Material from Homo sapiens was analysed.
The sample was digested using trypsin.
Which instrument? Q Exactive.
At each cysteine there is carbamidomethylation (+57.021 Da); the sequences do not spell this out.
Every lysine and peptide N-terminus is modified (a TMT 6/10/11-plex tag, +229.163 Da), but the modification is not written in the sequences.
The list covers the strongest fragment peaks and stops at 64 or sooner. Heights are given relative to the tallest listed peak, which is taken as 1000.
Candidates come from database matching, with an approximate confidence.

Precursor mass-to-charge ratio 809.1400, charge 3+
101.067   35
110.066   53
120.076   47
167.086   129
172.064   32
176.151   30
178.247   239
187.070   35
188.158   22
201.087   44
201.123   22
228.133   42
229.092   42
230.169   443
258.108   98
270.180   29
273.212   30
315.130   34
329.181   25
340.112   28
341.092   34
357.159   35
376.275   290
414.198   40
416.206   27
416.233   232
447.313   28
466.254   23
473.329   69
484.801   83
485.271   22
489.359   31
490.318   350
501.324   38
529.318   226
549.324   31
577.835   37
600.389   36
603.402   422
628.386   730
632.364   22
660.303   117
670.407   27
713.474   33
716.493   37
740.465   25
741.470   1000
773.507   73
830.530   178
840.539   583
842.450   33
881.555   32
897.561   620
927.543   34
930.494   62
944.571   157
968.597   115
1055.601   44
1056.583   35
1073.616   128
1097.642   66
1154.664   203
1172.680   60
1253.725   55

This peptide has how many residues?
20 residues in total.

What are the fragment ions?
y1 376.275 | y2 490.318 | y3 603.402 | y4 716.493 | y5 773.507 | y6 830.530 | y7 944.571 | y8 1073.616 | y9 1172.680 | b2 416.233 | b3 529.318 | b4 628.386 | b5 741.470 | b6 840.539 | b7 897.561 | b8 968.597 | b9 1097.642 | b10 1154.664 | b11 1253.725 | y7-NH3 927.543 | y8-H2O 1055.601 | y8-NH3 1056.583 | y9-H2O^2 577.835 | a1 273.212 | a3 501.324 | a4 600.389 | a5 713.474 | EG internal 187.070 | AE internal 201.087 | IN internal 228.133 | NGG internal 229.092 | GAE internal 258.108 | IVG internal 270.180 | GAEG internal 315.130 | tag ion 230.169

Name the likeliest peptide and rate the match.
ADLVIVGAEGVVENGGIINK
Certainty: confident

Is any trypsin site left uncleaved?
Count: 0.

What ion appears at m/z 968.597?
At m/z 968.597 the ion is b8, which denotes the first 8 residues (ADLVIVGA), charge 1+.

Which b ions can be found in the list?
b2, b3, b4, b5, b6, b7, b8, b9, b10 and b11.